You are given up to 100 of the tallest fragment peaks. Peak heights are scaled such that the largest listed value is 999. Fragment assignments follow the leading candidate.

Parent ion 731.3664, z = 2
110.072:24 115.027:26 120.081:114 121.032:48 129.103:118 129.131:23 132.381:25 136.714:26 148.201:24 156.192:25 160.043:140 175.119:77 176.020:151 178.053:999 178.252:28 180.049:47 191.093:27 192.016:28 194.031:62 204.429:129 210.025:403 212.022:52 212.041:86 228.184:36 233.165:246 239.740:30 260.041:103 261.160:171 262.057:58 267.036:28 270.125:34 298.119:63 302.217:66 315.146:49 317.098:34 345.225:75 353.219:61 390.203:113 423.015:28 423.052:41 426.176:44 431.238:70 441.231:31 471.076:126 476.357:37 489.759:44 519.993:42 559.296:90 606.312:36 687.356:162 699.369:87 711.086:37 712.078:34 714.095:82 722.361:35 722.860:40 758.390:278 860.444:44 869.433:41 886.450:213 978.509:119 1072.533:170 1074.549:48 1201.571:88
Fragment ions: 120.081 = immonium F | 175.119 = y1 | 233.165 = a2 | 261.160 = b2 | 390.203 = b3 | 431.238 = y3 | 559.296 = y4 | 687.356 = y5 | 722.361 = precursor-H2O++ | 722.860 = precursor-H2O++ M+1 | 758.390 = y6 | 886.450 = y7 | 1072.533 = y8 | 1201.571 = y9
Candidate sequences:
- FLEWQAQQQQR	confident
Modified residues: none; Molecular formula: C65H96N20O19; Mass error: +1.5 ppm; Bonds covered: 8 of 10; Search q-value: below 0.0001; From protein: Max-binding protein MNT (MNT, Q99583)

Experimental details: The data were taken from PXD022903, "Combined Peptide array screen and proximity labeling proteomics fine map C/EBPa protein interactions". Material from Homo sapiens was analysed. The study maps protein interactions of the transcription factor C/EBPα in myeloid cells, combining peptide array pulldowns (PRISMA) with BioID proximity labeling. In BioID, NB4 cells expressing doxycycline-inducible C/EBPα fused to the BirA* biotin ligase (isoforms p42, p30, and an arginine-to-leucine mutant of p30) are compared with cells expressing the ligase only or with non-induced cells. Sample conditions: strain: NB4; material: cells; extract: neutravidin pulldown of biotinylated proteins; method: BioID, label-free DDA, Q Exactive HF-X. The digestion used trypsin. Note that fragmentation was by HCD.